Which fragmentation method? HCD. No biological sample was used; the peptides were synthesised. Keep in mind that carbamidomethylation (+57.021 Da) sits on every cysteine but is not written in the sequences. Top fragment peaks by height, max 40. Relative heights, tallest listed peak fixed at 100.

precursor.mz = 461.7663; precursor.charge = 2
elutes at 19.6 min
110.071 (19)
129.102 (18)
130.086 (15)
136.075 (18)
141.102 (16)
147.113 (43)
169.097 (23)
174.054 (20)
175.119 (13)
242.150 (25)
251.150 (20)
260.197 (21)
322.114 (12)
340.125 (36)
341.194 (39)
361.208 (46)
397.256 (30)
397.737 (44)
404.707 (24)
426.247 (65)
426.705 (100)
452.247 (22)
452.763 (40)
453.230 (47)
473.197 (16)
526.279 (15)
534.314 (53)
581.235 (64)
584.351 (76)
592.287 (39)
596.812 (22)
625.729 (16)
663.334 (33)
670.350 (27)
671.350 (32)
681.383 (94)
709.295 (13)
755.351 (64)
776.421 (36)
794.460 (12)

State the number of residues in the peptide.
8 residues in total.

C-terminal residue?
Lysine [K].

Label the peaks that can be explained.
y1 = 147.113; y2 = 260.197; y3 = 397.256; y4 = 534.314; y5 = 681.383; y5 2+ = 341.194; y6 = 794.460; y6 2+ = 397.737; y7 2+ = 426.247; b3 = 242.150; b5 = 526.279; b6 = 663.334; b7 = 776.421; y1-H2O = 129.102; y1-NH3 = 130.086; precursor-H2O 2+ = 452.763; internal HI = 251.150; imm(H) = 110.071

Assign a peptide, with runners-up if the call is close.
AGLFHHIK
P(correct): 99%

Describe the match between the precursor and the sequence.
A theoretical m/z of 461.7665 puts the error at -0.5 ppm.

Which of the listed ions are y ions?
y1, y2, y3, y4, y5, y6 and y7.